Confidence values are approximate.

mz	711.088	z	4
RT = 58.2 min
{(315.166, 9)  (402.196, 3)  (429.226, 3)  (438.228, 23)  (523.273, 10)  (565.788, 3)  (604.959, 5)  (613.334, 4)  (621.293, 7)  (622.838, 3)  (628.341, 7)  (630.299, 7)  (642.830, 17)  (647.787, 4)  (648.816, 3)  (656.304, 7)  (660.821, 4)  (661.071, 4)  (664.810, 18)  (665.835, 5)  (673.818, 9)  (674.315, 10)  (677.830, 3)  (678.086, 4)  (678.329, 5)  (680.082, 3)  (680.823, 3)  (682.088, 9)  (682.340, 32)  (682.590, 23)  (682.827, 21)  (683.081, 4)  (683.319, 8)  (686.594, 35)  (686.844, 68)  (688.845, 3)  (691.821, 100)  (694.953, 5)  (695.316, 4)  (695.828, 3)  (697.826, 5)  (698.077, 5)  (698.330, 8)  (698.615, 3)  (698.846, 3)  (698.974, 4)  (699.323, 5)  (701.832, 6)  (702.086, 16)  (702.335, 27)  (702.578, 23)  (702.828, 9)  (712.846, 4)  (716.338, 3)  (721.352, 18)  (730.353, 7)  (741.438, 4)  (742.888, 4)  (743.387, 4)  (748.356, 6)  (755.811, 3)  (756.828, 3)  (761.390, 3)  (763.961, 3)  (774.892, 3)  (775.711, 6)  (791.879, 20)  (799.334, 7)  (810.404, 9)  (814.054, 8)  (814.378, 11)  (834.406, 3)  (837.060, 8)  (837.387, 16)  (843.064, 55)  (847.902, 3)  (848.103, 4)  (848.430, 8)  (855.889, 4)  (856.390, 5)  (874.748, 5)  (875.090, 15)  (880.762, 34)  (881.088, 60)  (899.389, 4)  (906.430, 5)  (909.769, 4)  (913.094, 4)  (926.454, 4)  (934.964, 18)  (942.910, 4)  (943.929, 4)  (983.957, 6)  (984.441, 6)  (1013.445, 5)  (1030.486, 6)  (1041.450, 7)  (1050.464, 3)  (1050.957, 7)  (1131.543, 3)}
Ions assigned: 691.821: y12++; 686.844: precursor-H3PO4++++ isotope; 843.064: y22+++; 686.594: precursor-H3PO4++++; 880.762: y23+++; 438.228: y8++; 682.827: y12-H2O++; 791.879: y14++; 721.352: b13-H2O++; 664.810: b12-H2O++; 934.964: b17-H3PO4++; 642.830: y12-H3PO4++; 674.315: b12++ isotope; 523.273: y4; 673.818: b12++; 315.166: b3; 814.054: y21+++; 683.319: y12-NH3++; 656.304: b17+++; 621.293: b11-H2O++; 730.353: b13++; 630.299: b11++; 1030.486: b9; 775.711: y20+++; 748.356: y13++; 983.957: b17++; 906.430: y16++; 1013.445: b9-NH3; 743.387: y14-H3PO4++ isotope; 909.769: y24+++; 661.071: y23++++ isotope; 742.888: y14-H3PO4++; 660.821: y23++++; 429.226: y8-H2O++; 1131.543: b10; 402.196: b4
Call: NSLSDDRLETQSLPSRS(+79.97)PPGTPNHR [0.65]; NSLSDDRLETQSLPSRSPPGT(+79.97)PNHR [0.15]; NSLSDDRLETQSLPS(+79.97)RSPPGTPNHR [0.15]
Precursor neutral mass: 2840.323 Da

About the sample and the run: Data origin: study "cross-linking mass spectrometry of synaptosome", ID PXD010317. Derived from Mus musculus. Experimental condition: run type: fraction series; strain: C57BL/6; material: cerebellum; extract: synaptosome fraction; treatment: DSSO cross-linking; fraction: SCX fraction 17. Proteolysis was carried out with trypsin. Mass spectrometer: LTQ Orbitrap Elite. Fragmentation method: CID.